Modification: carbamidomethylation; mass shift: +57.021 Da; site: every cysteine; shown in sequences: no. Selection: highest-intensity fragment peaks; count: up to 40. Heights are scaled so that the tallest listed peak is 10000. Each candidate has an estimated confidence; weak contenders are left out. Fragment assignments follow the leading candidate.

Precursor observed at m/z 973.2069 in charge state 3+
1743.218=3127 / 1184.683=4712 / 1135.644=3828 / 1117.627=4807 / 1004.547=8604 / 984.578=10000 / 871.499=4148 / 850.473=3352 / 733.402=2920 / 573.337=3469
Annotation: 573.34 y5; 871.50 y8 +NAL; 984.58 y9 +I; 1184.68 y11 +TV; 850.47 b9; 1135.64 b12 +ATL; 733.40 b8-H2O; 1004.55 b11-H2O; 1117.63 b12-H2O
First choice: IAAGHSLTVATLPGTGGTQTVINALGELVR
Probability correct: 0.60

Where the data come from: The sample was sourced from Microbacterium sp. Proteins separated briefly by SDS-PAGE, excised as polyacrylamide bands, trypsin-digested; peptides analysed by nanoLC-MS/MS on a Q Exactive HF with a 180-min gradient. Sample conditions: strain: Viu2A. Digestion protease: trypsin. The instrument in this experiment was Q Exactive HF.